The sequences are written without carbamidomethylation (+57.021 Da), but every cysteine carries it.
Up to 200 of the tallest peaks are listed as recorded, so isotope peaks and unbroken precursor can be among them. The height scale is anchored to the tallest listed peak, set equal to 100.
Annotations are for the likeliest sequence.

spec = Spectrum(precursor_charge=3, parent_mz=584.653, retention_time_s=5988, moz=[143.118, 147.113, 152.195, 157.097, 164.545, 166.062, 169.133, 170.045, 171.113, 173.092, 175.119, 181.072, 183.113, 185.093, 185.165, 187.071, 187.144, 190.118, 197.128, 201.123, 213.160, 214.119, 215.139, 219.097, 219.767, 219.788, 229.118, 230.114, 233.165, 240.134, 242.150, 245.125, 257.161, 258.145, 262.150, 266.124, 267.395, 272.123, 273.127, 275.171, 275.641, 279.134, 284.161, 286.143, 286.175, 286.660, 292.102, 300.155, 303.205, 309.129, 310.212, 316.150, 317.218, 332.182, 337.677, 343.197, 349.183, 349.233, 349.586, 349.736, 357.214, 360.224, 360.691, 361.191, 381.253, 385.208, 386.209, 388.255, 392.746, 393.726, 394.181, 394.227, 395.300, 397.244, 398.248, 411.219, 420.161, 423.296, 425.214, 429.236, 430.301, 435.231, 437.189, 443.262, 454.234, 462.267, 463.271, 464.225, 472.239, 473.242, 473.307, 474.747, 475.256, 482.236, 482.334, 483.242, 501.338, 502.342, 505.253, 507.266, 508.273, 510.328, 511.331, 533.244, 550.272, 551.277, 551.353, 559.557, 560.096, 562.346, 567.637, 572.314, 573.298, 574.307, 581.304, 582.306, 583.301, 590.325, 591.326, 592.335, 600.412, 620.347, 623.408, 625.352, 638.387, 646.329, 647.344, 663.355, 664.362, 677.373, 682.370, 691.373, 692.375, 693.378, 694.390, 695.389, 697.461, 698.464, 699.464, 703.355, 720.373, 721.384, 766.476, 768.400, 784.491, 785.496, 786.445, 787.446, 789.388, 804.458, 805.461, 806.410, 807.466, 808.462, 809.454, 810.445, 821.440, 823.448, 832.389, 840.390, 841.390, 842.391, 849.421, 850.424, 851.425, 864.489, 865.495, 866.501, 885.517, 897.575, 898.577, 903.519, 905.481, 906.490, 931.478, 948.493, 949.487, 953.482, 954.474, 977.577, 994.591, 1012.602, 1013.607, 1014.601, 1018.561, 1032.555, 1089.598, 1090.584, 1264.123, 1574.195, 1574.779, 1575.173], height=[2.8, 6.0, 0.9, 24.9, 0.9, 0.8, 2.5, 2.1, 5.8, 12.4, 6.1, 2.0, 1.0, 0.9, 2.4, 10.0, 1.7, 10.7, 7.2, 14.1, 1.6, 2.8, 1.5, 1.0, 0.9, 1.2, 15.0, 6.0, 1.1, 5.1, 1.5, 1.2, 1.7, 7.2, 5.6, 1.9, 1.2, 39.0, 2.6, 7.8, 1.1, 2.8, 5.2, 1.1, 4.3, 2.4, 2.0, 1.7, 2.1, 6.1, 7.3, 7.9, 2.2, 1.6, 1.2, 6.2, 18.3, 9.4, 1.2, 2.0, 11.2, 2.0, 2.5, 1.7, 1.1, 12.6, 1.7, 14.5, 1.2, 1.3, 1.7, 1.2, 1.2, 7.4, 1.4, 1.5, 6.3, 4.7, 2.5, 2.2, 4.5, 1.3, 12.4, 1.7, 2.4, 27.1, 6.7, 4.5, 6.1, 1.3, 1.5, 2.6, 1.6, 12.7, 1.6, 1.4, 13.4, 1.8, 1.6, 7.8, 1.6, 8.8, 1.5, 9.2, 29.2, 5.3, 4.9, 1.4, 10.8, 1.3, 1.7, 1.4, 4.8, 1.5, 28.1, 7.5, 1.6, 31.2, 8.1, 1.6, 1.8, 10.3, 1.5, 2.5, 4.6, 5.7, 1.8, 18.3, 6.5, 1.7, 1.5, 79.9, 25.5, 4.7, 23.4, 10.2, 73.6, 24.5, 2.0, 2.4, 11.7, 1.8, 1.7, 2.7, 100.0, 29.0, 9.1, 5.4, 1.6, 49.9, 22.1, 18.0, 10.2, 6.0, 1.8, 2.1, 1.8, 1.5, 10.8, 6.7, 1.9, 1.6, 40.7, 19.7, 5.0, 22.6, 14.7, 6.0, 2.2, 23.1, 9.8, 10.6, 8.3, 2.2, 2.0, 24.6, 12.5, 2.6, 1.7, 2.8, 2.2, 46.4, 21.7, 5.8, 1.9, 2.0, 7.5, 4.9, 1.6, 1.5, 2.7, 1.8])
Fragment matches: 175.119 [y1 +R] | 262.150 [y2 +S] | 349.183 [y3 +S] | 462.267 [y4 +L] | 590.325 [y5 +Q] | 691.373 [y6 +T] | 804.458 [y7 +L] | 903.519 [y8 +V] | 1032.555 [y9 +E] | 1089.598 [y10 +G] | 786.445 [y14 2+] | 181.072 [b1 +[Carbamyl]-H] | 309.129 [b2 +Q] | 437.189 [b3 +Q] | 219.097 [b3 2+] | 550.272 [b4 +L] | 275.641 [b4 2+] | 663.355 [b5 +L] | 332.182 [b5 2+] | 720.373 [b6 +G] | 360.691 [b6 2+] | 849.421 [b7 +E] | 425.214 [b7 2+] | 948.493 [b8 +V] | 474.747 [b8 2+] | 245.125 [y2-NH3] | 572.314 [y5-H2O] | 573.298 [y5-NH3] | 286.660 [y5-H2O 2+] | 337.677 [y6-NH3 2+] | 393.726 [y7-H2O 2+] | 885.517 [y8-H2O] | 443.262 [y8-H2O 2+] | 292.102 [b2-NH3] | 420.161 [b3-NH3] | 533.244 [b4-NH3] | 646.329 [b5-NH3] | 703.355 [b6-NH3] | 832.389 [b7-NH3] | 300.155 [int LGE] | 343.197 [int LTQ] | 361.191 [b6 2+ M+1] | 394.227 [y7-H2O 2+ M+1] | 463.271 [y4 M+1] | 551.277 [b4 M+1] | 574.307 [y5-NH3 M+1] | 591.326 [y5 M+1] | 664.362 [b5 M+1] | 692.375 [y6 M+1] | 693.378 [y6 M+2] | 805.461 [y7 M+1] | 850.424 [b7 M+1] | 851.425 [b7 M+2]
Candidate sequences: {"[Carbamyl]-HQQLLGEVLTQLSSR": 0.99}
Theoretical neutral mass: 1750.9326 Da
Intensity explained: 36%
Bond coverage: 14 of 14
Measured neutral mass: 1750.937 Da
Order not fixed by the main ion series: none

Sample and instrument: organism=Homo sapiens. The peptides result from digestion with trypsin. Dissociation method: HCD.